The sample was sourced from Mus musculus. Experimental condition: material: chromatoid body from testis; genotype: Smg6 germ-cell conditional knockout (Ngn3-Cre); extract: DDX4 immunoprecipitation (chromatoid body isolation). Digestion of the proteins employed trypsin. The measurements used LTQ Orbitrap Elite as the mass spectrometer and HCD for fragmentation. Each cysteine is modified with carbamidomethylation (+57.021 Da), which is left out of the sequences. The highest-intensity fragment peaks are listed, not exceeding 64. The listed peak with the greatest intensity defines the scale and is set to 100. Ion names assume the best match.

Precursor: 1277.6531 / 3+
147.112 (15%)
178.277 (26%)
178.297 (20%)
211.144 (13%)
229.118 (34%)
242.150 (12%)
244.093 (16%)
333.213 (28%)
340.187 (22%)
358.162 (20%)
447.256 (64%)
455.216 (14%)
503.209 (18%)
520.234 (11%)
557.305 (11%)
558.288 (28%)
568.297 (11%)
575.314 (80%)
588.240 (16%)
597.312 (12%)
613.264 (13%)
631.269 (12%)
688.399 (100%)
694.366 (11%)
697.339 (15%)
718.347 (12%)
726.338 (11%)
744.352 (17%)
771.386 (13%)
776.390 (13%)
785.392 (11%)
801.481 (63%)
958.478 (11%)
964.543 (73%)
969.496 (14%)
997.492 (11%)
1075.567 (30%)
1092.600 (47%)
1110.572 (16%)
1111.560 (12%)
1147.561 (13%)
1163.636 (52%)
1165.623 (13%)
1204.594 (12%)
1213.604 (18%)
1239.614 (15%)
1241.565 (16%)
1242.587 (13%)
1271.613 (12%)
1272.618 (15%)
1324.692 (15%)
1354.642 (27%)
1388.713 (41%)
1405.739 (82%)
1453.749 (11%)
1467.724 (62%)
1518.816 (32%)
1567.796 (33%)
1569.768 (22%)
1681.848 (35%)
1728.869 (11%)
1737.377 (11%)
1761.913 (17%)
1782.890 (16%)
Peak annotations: 147.112 is y1 +K, 333.213 is y3 +SV, 447.256 is y4 +N, 575.314 is y5 +Q, 688.399 is y6 +L, 801.481 is y7 +L, 964.543 is y8 +Y, 1092.600 is y9 +Q, 1163.636 is y10 +A, 1405.739 is y12 +QN, 1518.816 is y13 +I, 1761.913 is y15 +DQ, 1567.796 is y28++, 1737.377 is y31++ +PLE, 229.118 is b2 +ID, 358.162 is b3 +E, 455.216 is b4 +P, 568.297 is b5 +L, 697.339 is b6 +E, 1241.565 is b11, 1354.642 is b12 +I, 1467.724 is b13 +I, 1681.848 is b15 +TI, 1782.890 is b16 +T, 1213.604 is b22++, 557.305 is y5-H2O, 558.288 is y5-NH3, 1075.567 is y9-NH3, 1388.713 is y12-NH3, 694.366 is y12-H2O++, 1728.869 is y31-NH3++, 776.390 is b14-NH3++, 1204.594 is b22-H2O++, 211.144 is int PL, 242.150 is int QI, 244.093 is int DQ, 340.187 is int EPL
Proposed peptide: IDEPLEGSEDRIITITGTQ(deam)DQIQNAQYLLQNSVK
P(correct): 65%
Other candidates: IDEPLEGSEDRIITITGTQDQIQNAQYLLQNSVK via the M+1 peak - 15%
Precursor neutral mass: 3829.937 Da